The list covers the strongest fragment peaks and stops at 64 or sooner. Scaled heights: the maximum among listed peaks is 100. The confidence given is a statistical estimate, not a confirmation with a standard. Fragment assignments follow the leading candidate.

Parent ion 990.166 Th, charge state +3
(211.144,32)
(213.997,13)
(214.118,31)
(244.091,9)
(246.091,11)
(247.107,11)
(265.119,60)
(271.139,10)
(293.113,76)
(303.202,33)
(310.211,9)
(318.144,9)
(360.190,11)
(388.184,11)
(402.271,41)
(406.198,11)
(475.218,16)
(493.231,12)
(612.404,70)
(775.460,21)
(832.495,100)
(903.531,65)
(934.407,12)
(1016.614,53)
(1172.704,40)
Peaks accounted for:
y(3) +GVK 303.202
y(4) +V 402.271
y(6) +PI 612.404
y(8) +GY 832.495
y(9) +A 903.531
y(10) +L 1016.614
y(12) +GV 1172.704
b(2) +EY 293.113
b(3) +I 406.198
b(4) +S 493.231
b(8) 934.407
b(3)-H2O 388.184
b(4)-H2O 475.218
a(2) 265.119
int PI 211.144
int NV 214.118
int DQ 244.091
int MN 246.091
int NVG 271.139
int PIV 310.211
int GYP 318.144
ID: EYISPTDQGFQDAMNVGVLAGYPIVGVK
Confidence: 90%
Modified residues: none
Chemical formula: C134H206N32O42S
Bonds covered: 11 of 27
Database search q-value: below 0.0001
Precursor neutral mass: 2967.476 Da
Order taken from the database: E1-Y2, P5-Q8, G9-V16, G17-V18, G21-Y22, P23-I24, G26-K28

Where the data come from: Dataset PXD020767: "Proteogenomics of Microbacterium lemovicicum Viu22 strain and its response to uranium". Sampled organism(s): Microbacterium sp. LEw-1055. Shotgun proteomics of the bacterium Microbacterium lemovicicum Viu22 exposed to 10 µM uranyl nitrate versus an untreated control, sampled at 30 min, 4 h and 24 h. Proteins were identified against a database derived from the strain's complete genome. Recorded for this sample: strain: Viu22. Protease: trypsin. Mass spectrometer used: Q Exactive HF.